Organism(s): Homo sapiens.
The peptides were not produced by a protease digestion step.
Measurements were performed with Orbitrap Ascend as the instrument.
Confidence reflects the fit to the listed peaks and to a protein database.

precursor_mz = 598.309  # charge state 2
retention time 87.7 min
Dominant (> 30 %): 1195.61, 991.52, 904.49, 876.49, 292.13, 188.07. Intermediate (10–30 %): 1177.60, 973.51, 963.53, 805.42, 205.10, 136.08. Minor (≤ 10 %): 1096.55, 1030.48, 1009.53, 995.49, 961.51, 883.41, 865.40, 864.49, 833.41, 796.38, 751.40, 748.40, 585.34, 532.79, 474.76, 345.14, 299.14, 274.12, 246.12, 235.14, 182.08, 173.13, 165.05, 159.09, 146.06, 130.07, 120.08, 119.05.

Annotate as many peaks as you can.
205.10 is y1 +W, 292.13 is y2 +S, 995.49 is y8, 1096.55 is y9 +T, 585.34 is b5, 748.40 is b6 +Y, 805.42 is b7 +G, 904.49 is b8 +V, 991.52 is b9 +S, 274.12 is y2-H2O, 973.51 is b9-H2O, 173.13 is a2, 876.49 is a8, 963.53 is a9, 1195.61 is precursor, 136.08 is immonium Y, 159.09 is immonium W

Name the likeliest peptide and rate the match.
- VTIRDYGVSW, 99%

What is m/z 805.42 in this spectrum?
m/z 805.42 is labelled b7, which refers to the first 7 residues (VTIRDYG), charge 1+.

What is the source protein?
Pre-B lymphocyte protein 3 (VPREB3, Q9UKI3), residues 47 to 56.